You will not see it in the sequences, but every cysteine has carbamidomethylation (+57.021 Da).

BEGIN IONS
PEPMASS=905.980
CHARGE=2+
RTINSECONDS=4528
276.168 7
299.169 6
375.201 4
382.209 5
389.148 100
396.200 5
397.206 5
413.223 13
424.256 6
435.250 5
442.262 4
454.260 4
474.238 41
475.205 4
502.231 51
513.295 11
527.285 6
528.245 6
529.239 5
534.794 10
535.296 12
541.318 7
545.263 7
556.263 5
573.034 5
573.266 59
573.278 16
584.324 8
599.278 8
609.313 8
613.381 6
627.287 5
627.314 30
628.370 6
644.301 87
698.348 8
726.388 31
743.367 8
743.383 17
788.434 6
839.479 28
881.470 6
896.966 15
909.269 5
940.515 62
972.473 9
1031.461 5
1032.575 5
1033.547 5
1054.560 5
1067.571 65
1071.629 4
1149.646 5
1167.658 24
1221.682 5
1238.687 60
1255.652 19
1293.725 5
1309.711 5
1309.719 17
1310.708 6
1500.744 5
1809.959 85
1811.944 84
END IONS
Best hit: (pyro)-EYNLAAVQTIVDVHTR, probability 75%
Neutral mass: 1809.945 Da
Fragment annotation: 389.148 b3+, 644.301 b6+, 1067.571 b10-H2O+, 940.515 y8+, 1238.687 y11+, 573.266 b5+, 502.231 b4+, 726.388 y6+, 627.314 y5+, 839.479 y7+, 1167.658 y10+, 1309.719 y12+, 896.966 precursor-H2O++, 413.223 y3+, 535.296 y9++ 13C, 534.794 y9++, 972.473 b9+, 609.313 y5-H2O+, 584.324 y10++, 743.367 b7+, 276.168 y2+, 299.169 internal-NLA, 627.287 b6-NH3+, 1149.646 y10-H2O+, 1221.682 y11-NH3+, 396.200 y3-NH3+

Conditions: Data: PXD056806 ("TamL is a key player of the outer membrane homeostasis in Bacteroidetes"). The sample was sourced from Flavobacterium johnsoniae. Conditions of this sample: medium: CYE medium. The peptides result from digestion with trypsin. MS used: timsTOF Pro.